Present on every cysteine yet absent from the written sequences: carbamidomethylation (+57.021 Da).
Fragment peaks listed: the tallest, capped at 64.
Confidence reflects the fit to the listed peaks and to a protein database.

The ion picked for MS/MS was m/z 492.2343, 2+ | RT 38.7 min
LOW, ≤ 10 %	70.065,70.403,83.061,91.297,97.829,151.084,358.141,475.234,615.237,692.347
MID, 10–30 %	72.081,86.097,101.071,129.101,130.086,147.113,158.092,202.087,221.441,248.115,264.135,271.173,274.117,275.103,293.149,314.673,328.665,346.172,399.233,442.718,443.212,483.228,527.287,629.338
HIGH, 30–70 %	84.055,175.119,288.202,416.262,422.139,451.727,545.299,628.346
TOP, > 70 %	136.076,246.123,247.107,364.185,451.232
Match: QYM(ox)EQIR
Assignment confidence: secure, 99%
Error: -0.2 ppm
Share of listed intensity explained: 44%
Cleavages seen: 5 of 6
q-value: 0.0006
Source protein: Phospho-2-dehydro-3-deoxyheptonate aldolase (SPD_1510, A0A0H2ZNQ6)
Protein positions: 271-277
Taxon: Streptococcus pneumoniae
Order not shown by the fragments: Q1-Y2
Annotation:
- y1, 175.12
- y2, 288.20
- y3, 416.26
- y4, 545.30
- y5, 692.35
- y1-NH3, 158.09
- y2-NH3, 271.17
- y3-NH3, 399.23
- y4-H2O, 527.29
- y5-CH4SO, 628.35
- b2-H2O, 274.12
- b2-NH3, 275.10
- b3-NH3, 422.14
- a1, 101.07
- a2, 264.14
- prec-H2O++, 483.23
- imm(L/I), 86.10
- imm(Y), 136.08

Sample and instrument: The study covers Streptococcus pneumoniae TIGR4 and Streptococcus pneumoniae D39. The enzyme used for digestion was trypsin. Spectrometer: Q Exactive HF.